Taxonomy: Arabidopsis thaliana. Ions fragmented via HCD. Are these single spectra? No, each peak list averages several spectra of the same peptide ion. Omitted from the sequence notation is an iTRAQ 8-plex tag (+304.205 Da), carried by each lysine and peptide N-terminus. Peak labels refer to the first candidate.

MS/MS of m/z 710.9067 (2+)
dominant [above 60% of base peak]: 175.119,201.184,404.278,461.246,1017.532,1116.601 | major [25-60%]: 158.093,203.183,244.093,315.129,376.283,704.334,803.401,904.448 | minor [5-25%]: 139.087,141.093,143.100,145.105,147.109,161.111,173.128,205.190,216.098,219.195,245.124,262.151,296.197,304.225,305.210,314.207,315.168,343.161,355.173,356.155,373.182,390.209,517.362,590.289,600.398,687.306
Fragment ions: 175.119: y1; 262.151: y2; 390.209: y3; 461.246: y4; 590.289: y5; 704.334: y6; 803.401: y7; 904.448: y8; 1017.532: y9; 404.278: b1; 517.362: b2; 158.093: y1-NH3; 245.124: y2-NH3; 373.182: y3-NH3; 687.306: y6-NH3; 600.398: b3-H2O; 376.283: a1; 216.098: internal-QS; 244.093: internal-NE; 296.197: internal-ITV-H2O; 314.207: internal-ITV; 315.129: internal-NEA; 315.168: internal-TVN; 343.161: internal-VNE; 305.210: cleaved tag
Leading candidate: VITVNEAQSR - secure, 99%
Modifications: only the fixed ones
Elemental formula: C53[13C]7H105N18[15N]O20
From protein: Glycine-rich RNA-binding protein 8 (RBG8, Q03251)
Organism: Arabidopsis thaliana